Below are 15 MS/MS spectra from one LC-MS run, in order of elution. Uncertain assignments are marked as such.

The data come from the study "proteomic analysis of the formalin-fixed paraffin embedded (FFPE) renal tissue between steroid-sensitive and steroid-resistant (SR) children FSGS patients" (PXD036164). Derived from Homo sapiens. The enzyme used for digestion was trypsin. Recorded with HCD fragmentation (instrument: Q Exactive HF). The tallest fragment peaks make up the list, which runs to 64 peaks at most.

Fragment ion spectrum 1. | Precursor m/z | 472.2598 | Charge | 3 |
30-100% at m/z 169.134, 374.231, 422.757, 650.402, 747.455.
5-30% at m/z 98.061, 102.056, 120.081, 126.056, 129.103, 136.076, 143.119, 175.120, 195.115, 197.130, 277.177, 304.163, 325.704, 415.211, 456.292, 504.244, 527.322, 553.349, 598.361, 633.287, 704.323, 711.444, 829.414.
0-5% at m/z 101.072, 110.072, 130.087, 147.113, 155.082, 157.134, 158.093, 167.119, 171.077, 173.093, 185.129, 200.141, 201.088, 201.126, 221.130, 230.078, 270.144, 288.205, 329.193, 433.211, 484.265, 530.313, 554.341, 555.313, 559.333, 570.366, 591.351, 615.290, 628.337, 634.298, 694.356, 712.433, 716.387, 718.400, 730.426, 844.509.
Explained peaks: 175.12 is y1+, 304.16 is y2+, 433.21 is y3+, 504.24 is y4+, 633.29 is y5+, 704.32 is y6+, 527.32 is b5+, 598.36 is b6+, 711.44 is b7+, 158.09 is y1-NH3+, 197.13 is b2-NH3+, 570.37 is a6+, 102.06 is E immonium
Rank 1: AK[Methyl]LEAAIAEAEER
Assignment confidence: 55%
Also possible: AKLE[Methyl]AAIAEAEER (35%)
These differ only in where the modification sits.
Protein: Keratin, type II cytoskeletal 7 (KRT7, P08729); Precursor neutral mass: 1413.758 Da

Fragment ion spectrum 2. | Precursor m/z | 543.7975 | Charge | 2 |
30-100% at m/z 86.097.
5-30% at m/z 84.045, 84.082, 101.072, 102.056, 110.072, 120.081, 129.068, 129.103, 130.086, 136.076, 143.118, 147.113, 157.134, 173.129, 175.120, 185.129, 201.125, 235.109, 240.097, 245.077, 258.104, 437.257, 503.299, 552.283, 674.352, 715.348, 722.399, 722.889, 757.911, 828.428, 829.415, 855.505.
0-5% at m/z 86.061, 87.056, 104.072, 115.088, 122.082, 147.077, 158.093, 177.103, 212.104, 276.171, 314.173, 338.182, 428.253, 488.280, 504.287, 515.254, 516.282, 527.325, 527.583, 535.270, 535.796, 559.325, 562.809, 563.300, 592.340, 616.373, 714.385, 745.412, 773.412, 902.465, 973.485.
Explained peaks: 175.12 is y1+, 488.28 is y4+, 559.33 is y5+, 674.35 is y6+, 773.41 is y7+, 902.47 is y8+, 973.49 is y9+, 185.13 is b2+, 314.17 is b3+, 158.09 is y1-NH3+, 157.13 is a2+, 535.27 is precursor-NH3++, 84.05 is E-H2O immonium, 86.10 is L/I immonium, 102.06 is E immonium
Rank 1: IAEVDAS[Formyl]VVR
Assignment confidence: 85%
Elemental formula: C46H79N13O17; Precursor error: +8.1 ppm; Protein: Cytochrome b-c1 complex subunit 1, mitochondrial (UQCRC1, P31930); Precursor neutral mass: 1085.580 Da

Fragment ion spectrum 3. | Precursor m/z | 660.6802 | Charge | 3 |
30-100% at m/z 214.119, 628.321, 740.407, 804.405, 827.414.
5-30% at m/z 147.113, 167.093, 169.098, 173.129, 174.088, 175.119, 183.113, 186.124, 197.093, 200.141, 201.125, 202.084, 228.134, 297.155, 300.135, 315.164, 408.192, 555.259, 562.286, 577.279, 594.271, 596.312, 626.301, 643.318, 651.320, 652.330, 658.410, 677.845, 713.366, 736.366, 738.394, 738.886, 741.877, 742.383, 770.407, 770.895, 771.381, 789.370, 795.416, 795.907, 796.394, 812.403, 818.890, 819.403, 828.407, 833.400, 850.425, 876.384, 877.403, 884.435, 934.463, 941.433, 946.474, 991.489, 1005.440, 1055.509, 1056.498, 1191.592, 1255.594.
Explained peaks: 175.12 is y1+, 594.27 is y6+, 804.41 is y8+, 1055.51 is y10+, 628.32 is y12++, 677.85 is y13++, 713.37 is y14++, 741.88 is y15++, 827.41 is y17++, 214.12 is b2+, 795.91 is b16++, 740.41 is y8-CH4SO+, 795.42 is y17-CH4SO++, 818.89 is y17-NH3++, 197.09 is b2-NH3+, 186.12 is a2+, 228.13 is int GAV, 742.38 is y15++ iso1
Rank 1: VNINGGAVSLGH[Carbamidomethyl]PIGM[Oxidation]SGAR
Assignment confidence: 70%
Precursor neutral mass: 1979.019 Da

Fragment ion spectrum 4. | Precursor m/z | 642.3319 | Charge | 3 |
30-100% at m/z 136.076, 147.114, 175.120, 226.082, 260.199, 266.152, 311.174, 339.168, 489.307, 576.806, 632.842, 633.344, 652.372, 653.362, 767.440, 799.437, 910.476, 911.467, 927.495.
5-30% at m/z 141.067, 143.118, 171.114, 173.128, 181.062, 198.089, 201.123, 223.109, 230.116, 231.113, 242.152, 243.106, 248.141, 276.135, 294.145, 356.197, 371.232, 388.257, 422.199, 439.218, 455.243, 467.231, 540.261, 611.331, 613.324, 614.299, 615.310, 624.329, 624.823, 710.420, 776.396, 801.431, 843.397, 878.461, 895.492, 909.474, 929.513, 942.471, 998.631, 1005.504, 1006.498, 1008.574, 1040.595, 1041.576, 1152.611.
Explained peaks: 175.12 is y1+, 843.40 is y6+, 422.20 is y6++, 942.47 is y7+, 1152.61 is y9+, 576.81 is y9++, 633.34 is y10++, 624.33 is y10-H2O++, 624.82 is y10-NH3++
Rank 1: ETNLDSLPLVDTHSK[Succinyl]R
Assignment confidence: 40%
Precursor neutral mass: 1923.974 Da

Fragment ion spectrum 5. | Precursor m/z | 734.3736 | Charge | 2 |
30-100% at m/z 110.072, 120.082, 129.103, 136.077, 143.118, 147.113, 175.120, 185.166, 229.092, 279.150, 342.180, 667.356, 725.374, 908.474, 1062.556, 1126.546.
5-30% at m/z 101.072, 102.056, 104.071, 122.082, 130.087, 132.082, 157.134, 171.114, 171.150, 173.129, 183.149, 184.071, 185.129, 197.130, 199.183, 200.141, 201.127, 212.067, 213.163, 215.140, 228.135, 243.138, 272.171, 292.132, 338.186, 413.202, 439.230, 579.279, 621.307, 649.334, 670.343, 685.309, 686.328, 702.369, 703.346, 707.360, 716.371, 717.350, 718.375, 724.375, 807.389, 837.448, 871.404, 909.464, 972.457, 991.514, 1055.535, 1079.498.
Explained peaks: 175.12 is y1+, 338.19 is y2+, 439.23 is y3+, 724.38 is y5+, 837.45 is y6+, 908.47 is y7+, 1055.54 is y8+, 1126.55 is y9+, 229.09 is b2+, 342.18 is b3+, 1062.56 is y9-CH4SO+, 212.07 is b2-NH3+, 702.37 is precursor-CH4SO++, 725.37 is precursor-H2O++, 136.08 is Y immonium
Rank 1: NNIAM[Oxidation]ALE[Carbamidomethyl]VTYR
Assignment confidence: 75%
Precursor neutral mass: 1466.733 Da

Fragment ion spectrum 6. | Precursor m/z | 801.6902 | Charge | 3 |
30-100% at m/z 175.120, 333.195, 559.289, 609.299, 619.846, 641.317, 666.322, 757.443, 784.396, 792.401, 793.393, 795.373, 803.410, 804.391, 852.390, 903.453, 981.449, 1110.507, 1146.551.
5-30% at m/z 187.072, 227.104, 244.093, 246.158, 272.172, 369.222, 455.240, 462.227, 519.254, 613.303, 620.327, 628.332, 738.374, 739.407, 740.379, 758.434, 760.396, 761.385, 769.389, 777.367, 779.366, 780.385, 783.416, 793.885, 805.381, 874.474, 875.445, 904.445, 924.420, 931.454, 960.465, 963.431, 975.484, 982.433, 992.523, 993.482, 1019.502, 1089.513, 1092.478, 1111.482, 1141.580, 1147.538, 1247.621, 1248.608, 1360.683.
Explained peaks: 175.12 is y1+, 246.16 is y2+, 519.25 is y4+, 666.32 is y5+, 795.37 is y6+, 852.39 is y7+, 455.24 is b4+, 641.32 is b5+, 804.39 is b6+, 903.45 is b7+, 960.47 is b8+, 1089.51 is b9+, 1146.55 is b10+, 777.37 is y6-H2O+, 963.43 is y8-H2O+, 1092.48 is y9-H2O+, 244.09 is int GEG
Rank 1: AFVHWYVGEGM[Oxidation]EEGEFSE[Carbamidomethyl]AR
Assignment confidence: 50%
Also possible: AFVHWYVGEGM[Oxidation]EEGE[Carbamidomethyl]FSEAR (10%); AFVHWYVGEGM[Oxidation]E[Carbamidomethyl]EGEFSEAR (10%)
These differ only in where the modification sits.
Precursor neutral mass: 2402.049 Da

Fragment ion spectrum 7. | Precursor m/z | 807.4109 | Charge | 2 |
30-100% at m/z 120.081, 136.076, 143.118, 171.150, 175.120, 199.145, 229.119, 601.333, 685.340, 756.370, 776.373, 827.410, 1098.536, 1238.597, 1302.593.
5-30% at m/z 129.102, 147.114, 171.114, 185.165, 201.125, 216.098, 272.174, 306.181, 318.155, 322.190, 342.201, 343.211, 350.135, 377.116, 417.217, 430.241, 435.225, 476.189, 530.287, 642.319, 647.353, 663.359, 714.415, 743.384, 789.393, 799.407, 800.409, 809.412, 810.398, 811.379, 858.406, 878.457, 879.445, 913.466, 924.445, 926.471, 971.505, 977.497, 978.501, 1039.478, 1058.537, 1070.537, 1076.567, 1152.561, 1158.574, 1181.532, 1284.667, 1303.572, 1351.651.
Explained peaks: 175.12 is y1+, 322.19 is y2+, 685.34 is y5+, 756.37 is y6+, 827.41 is y7+, 926.47 is y8+, 1098.54 is y9+, 1302.59 is y11+, 199.15 is b2+, 809.41 is y7-H2O+, 171.15 is a2+, 377.12 is int GM[Oxidation]D[Carbamidomethyl], 417.22 is int VIGM[Oxidation], 120.08 is F immonium
Rank 1: VVIGM[Oxidation]D[Carbamidomethyl]VAASEFFR
Assignment confidence: 75%
Precursor neutral mass: 1612.807 Da

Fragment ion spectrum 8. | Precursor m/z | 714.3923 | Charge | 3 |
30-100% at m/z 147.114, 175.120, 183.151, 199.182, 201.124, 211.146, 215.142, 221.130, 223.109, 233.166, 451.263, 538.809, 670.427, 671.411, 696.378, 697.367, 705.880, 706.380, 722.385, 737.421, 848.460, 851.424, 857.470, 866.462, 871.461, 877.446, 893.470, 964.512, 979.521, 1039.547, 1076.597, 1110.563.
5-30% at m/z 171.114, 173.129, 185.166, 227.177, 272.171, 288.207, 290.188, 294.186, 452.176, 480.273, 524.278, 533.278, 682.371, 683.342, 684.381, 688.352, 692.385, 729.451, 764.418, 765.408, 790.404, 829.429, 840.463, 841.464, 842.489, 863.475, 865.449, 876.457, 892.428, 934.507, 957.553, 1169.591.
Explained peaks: 147.11 is y1+, 294.19 is y2+, 480.27 is y4+, 737.42 is y7+, 866.46 is y8+, 1076.60 is y10+, 538.81 is y10++, 722.39 is b6+, 851.42 is b7+, 964.51 is b8+, 533.28 is b9++, 848.46 is y8-H2O+, 524.28 is b9-H2O++
Rank 1: VK[Methyl]TYTDELTPIESAVSVFK
Assignment confidence: 45%
Also possible: VKTYTD[Methyl]ELTPIESAVSVFK (25%); VKTYTDE[Methyl]LTPIESAVSVFK (5%)
These differ only in where the modification sits.
Precursor neutral mass: 2140.155 Da

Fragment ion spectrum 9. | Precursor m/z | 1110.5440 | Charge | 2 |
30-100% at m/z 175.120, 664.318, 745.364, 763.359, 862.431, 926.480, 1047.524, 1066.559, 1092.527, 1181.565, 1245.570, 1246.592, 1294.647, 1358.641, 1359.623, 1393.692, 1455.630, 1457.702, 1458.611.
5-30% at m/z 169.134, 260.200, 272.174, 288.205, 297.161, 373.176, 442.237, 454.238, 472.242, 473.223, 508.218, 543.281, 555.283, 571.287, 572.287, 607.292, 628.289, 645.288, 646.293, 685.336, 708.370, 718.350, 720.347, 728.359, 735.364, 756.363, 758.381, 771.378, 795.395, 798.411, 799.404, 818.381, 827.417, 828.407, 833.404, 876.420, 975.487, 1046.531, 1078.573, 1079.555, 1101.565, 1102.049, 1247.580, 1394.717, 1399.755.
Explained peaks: 175.12 is y1+, 685.34 is y5+, 756.36 is y6+, 827.42 is y7+, 926.48 is y8+, 1245.57 is y11+, 1358.64 is y12+, 1457.70 is y13+, 763.36 is b7+, 862.43 is b8+, 1393.69 is b13+, 876.42 is b17++, 1181.57 is y11-CH4SO+, 1294.65 is y12-CH4SO+, 720.35 is y13-H2O++, 646.29 is b6-H2O+, 745.36 is b7-H2O+, 1102.05 is precursor-NH3++
Rank 1: [Formyl]-AGYTDKVVIGM[Oxidation]DVAASEFFR
Assignment confidence: 20%
Also possible: AGYTDK[Formyl]VVIGM[Oxidation]DVAASEFFR (15%)
These differ only in where the modification sits.
Precursor neutral mass: 2219.073 Da

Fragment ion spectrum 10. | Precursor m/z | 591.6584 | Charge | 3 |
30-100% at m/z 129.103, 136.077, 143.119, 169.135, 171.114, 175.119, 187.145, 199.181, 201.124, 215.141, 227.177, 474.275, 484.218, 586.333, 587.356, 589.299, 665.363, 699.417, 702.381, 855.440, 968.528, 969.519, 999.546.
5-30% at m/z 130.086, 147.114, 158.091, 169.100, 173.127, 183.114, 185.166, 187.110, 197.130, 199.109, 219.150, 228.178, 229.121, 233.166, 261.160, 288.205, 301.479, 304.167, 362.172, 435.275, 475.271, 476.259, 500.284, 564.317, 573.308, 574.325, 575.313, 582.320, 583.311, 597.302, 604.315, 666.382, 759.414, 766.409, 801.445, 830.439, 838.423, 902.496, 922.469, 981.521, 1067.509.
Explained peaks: 175.12 is y1+, 288.21 is y2+, 474.28 is y3+, 589.30 is y4+, 702.38 is y5+, 801.45 is y6+, 902.50 is y7+, 999.55 is y8+, 500.28 is y8++, 171.11 is b2+, 158.09 is y1-NH3+, 229.12 is y3-NH3++, 143.12 is a2+, 362.17 is int FVD
Rank 1: AVFVDLEPTVIDE[Carbamidomethyl]IR
Assignment confidence: 70%
Precursor neutral mass: 1771.953 Da

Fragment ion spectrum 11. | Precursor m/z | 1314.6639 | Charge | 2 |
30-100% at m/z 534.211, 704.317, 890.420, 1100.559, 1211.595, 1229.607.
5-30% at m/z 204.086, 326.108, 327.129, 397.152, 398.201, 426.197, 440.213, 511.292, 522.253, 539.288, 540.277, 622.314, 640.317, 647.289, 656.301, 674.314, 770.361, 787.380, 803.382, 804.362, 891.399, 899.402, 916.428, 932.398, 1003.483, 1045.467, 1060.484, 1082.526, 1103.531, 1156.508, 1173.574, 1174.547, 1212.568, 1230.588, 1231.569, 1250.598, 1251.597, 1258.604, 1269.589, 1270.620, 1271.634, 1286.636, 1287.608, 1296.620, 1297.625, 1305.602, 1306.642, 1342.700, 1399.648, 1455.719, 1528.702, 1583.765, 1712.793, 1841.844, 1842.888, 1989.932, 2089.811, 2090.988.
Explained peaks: 326.11 is y2+, 397.15 is y3+, 534.21 is y4+, 647.29 is y5+, 704.32 is y6+, 803.38 is y7+, 890.42 is y8+, 1003.48 is y9+, 1100.56 is y10+, 1229.61 is y11+, 1342.70 is y12+, 440.21 is b4+, 539.29 is b5+, 916.43 is b8+, 1045.47 is b9+, 1286.64 is b12+, 1082.53 is y10-H2O+, 1211.60 is y11-H2O+, 1212.57 is y11-NH3+, 522.25 is b5-NH3+, 622.31 is b6-H2O+, 770.36 is b7-NH3+, 899.40 is b8-NH3+, 1156.51 is b11-NH3+, 1269.59 is b12-NH3+, 511.29 is a5+, 327.13 is int PDN, 426.20 is int PDNV, 674.31 is int PDNVTF
Rank 1: LPDNVTFEEGALIEPLSVGIHAC[Trioxidation]R
Assignment confidence: 85%
Elemental formula: C114H182N30O39S; Precursor error: +8.8 ppm; Protein: Sorbitol dehydrogenase (SORD, Q00796); Precursor neutral mass: 2627.313 Da

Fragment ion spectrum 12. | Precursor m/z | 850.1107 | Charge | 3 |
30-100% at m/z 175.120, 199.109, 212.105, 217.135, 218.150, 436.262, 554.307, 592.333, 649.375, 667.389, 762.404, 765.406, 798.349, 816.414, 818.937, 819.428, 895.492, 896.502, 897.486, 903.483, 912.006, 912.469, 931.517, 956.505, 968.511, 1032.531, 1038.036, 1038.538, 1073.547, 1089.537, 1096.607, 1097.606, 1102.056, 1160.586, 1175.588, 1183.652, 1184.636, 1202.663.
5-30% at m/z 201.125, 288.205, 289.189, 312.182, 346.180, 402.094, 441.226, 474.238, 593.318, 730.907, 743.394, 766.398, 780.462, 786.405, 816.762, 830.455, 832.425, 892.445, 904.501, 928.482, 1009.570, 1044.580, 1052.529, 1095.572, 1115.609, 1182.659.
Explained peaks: nothing assigned
Rank 1: no reliable match
Precursor neutral mass: 2547.310 Da

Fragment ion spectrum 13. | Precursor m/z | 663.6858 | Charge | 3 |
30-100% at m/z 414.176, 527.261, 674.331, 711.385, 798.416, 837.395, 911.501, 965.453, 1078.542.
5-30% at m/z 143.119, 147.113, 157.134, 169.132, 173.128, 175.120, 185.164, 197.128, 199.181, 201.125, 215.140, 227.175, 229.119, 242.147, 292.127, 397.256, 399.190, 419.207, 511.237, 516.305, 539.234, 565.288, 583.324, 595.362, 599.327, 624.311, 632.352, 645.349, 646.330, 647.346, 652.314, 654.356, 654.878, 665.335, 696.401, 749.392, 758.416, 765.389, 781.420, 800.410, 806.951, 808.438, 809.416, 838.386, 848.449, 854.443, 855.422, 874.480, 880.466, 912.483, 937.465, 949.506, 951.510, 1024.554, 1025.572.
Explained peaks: 147.11 is y1+, 397.26 is y3+, 583.32 is y5+, 654.36 is y6+, 711.39 is y7+, 798.42 is y8+, 911.50 is y9+, 414.18 is b3+, 527.26 is b4+, 674.33 is b5+, 837.40 is b6+, 419.21 is b6++, 965.45 is b7+, 1078.54 is b8+, 848.45 is y15-NH3++, 937.47 is a7+, 173.13 is int LS-CO, 199.18 is int LL-CO, 201.13 is int LS, 227.18 is int LL, 292.13 is int YQ
Rank 1: [Formyl]-TFHIFYQLLSGAGEHLK
Assignment confidence: 90%
Elemental formula: C94H137N23O25; Precursor error: +10.0 ppm; Protein: Myosin-10 (MYH10, P35580); Precursor neutral mass: 1988.036 Da

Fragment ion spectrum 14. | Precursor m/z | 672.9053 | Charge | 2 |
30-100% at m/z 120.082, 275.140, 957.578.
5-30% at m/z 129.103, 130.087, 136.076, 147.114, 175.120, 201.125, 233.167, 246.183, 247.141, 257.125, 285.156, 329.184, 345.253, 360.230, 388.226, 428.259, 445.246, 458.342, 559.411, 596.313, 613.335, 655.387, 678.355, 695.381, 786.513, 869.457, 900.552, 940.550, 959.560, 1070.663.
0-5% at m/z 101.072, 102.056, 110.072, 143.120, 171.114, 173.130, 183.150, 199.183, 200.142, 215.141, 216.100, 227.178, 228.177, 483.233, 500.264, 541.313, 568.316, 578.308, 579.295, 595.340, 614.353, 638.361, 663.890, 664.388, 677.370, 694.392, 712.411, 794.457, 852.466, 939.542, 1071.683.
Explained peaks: 147.11 is y1+, 246.18 is y2+, 345.25 is y3+, 786.51 is y7+, 900.55 is y8+, 957.58 is y9+, 1070.66 is y10+, 275.14 is b2+, 388.23 is b3+, 445.25 is b4+, 129.10 is y1-H2O+, 130.09 is y1-NH3+, 940.55 is y9-NH3+, 869.46 is b8-H2O+, 360.23 is a3+, 663.89 is precursor-H2O++, 664.39 is precursor-NH3++, 143.12 is int IG-CO, 171.11 is int IG, 215.14 is int TL, 216.10 is int NT, 285.16 is int IGN, 329.18 is int LNT, 120.08 is F immonium
Rank 1: [Formyl]-VFIGNLNTLVVK
Assignment confidence: 85%
Elemental formula: C63H105N15O17; Precursor error: +11.0 ppm; Precursor neutral mass: 1343.796 Da

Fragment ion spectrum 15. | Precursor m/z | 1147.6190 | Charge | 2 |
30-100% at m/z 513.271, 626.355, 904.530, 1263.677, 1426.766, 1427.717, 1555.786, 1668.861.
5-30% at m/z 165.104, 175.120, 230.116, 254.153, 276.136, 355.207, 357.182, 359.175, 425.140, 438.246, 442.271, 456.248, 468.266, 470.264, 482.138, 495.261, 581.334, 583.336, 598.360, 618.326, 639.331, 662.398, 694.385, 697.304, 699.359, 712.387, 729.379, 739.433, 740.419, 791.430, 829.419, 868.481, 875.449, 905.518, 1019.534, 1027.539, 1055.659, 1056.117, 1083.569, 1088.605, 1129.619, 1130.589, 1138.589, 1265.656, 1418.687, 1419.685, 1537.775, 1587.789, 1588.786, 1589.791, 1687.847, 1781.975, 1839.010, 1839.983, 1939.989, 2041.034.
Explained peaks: 175.12 is y1+, 662.40 is y5+, 791.43 is y6+, 904.53 is y7+, 1019.53 is y8+, 1263.68 is y10+, 1555.79 is y12+, 1668.86 is y13+, 1781.98 is y14+, 1939.99 is y16+, 2041.03 is y17+, 254.15 is b2+, 456.25 is b4+, 513.27 is b5+, 626.36 is b6+, 739.43 is b7+, 868.48 is b8+, 1537.78 is y12-H2O+, 495.26 is b5-H2O+, 598.36 is a6+, 1138.59 is precursor-H2O++, 470.26 is int LENI
Rank 1: [Carbamidomethyl]-VPTTGIIEYPFDLENIIFR
Assignment confidence: 75%
Precursor neutral mass: 2293.223 Da